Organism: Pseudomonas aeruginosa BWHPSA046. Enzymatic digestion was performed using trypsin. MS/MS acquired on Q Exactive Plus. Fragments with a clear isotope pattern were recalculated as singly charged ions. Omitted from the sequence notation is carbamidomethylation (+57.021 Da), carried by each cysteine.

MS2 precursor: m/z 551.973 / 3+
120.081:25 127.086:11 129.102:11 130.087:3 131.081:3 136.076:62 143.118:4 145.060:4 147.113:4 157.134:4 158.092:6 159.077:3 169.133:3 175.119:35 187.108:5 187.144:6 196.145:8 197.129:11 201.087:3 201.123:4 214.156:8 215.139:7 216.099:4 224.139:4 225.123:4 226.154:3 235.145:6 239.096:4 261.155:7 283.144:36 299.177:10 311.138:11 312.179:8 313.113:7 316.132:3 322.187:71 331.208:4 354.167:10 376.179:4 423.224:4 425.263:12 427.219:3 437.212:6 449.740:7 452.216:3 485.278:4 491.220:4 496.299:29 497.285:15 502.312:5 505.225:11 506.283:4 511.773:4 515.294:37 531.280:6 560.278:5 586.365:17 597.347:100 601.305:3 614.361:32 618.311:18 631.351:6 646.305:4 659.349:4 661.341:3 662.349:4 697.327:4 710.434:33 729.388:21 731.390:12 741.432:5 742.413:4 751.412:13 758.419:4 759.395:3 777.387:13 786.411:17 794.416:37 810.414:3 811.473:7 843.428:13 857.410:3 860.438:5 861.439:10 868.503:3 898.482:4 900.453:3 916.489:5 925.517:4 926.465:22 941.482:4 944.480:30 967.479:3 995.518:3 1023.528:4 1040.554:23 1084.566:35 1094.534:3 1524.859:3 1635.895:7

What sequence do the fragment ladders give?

The precursor ion at m/z 551.973 carries charge 3+, so its neutral mass is 1652.897 Da.

y ladder, starting at 19.018 for water plus a proton, read from the C-terminus:
y1 175.119: +156.101 = R
y2 312.179: +137.060 = H
y3 425.263: +113.084 = L/I
y4 496.299: +71.036 = A
y5 597.347: +101.048 = T
y6 710.434: +113.087 = L/I
y7 811.473: +101.039 = T
y8 868.503: +57.030 = G
y9 925.517: +57.014 = G
y10 1040.554: +115.037 = a gap consistent with D
The whole peptide (MH+) lies 613.35 above the last y ion, matching residues not identified by this step

The b series goes from the N-terminus, and its starting value is a proton (1.007):
b? 515.294: +514.287 = residues not identified by this step
b? 614.361: +99.067 = V
b? 729.388: +115.027 = a gap consistent with D
b? 786.411: +57.023 = G
b? 843.428: +57.017 = G
b? 944.480: +101.052 = T

Together the steps give [514.287 Da]V[115.027 Da]GGTLTALHR, with each open stretch written as its mass. Read L as L or I.

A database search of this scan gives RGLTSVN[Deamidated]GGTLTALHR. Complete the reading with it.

514.287 = RGLTS (calculated 514.286)
115.027 = N[Deamidated] (calculated 115.027)
Its calculated mass is 1652.896 Da, and the precursor gives 1652.897.

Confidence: confident
Fragment matches: y5 597.347 | int(ALH) 322.187 | b5 515.294 | y1 175.119 | y6 710.434 | b6 614.361 | b10 944.480 | y4 496.299 | y10 1040.554 | b10-H2O 926.465 | b7 729.388 | a6 586.365 | b8 786.411 | b5-H2O 497.285 | b9 843.428 | y3 425.263 | b15-H2O 2+ 731.390 | int(LT-H2O) 197.129 | y5 2+ 299.177 | y2 312.179 | int(LT) 215.139 | y7 811.473 | y1-NH3 158.092 | int(LT-CO) 187.144 | int(SV) 187.108 | a10 916.489 | a8 758.419 | int(GGT) 216.099 | y10-H2O 2+ 511.773 | y10-NH3 1023.528 | y9 925.517 | int(GT-CO) 131.081 | int(GT) 159.077 | y8 868.503